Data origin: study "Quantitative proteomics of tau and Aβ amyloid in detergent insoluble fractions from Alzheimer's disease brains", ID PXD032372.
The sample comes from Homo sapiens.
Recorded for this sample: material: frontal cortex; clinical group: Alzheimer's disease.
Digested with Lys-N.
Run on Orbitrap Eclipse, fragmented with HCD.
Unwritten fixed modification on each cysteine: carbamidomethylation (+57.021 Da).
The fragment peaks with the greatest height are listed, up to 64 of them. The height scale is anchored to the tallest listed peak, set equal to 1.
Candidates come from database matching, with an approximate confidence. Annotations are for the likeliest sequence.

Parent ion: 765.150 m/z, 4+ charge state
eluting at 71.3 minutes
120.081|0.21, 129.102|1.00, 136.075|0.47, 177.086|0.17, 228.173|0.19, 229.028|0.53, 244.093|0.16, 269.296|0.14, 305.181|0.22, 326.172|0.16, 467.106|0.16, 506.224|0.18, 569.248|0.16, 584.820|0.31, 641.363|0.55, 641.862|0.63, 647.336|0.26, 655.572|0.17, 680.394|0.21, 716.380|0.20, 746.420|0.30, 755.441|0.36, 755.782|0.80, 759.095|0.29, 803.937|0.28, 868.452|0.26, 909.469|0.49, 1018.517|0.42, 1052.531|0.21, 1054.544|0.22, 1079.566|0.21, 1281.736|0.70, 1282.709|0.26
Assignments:
imm(Y): 136.075
y2: 177.086
b2: 228.173
int EN: 244.093
y3: 305.181
int PLD: 326.172
int YVQD: 506.224
b10 2+: 584.820
b11 2+: 641.363
b11 2+ isotope: 641.862
y6: 647.336
b13 2+: 746.420
b14 2+: 803.937
b15 2+: 868.452
y8: 909.469
b18 2+: 1018.517
y10: 1079.566
b11: 1281.736
First choice: KVEVVEERQAIPLDENEGIYVQDVKTG [90%]
Formula: C133H217N35O47
Intensity explained: 55%
Bond coverage: 12 of 26
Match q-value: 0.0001
Taxon: Homo sapiens
Residues the ladder does not order: K1-V2, E3-A10, P12-L13, N16-E17, Y20-V21, Q22-V24, T26-G27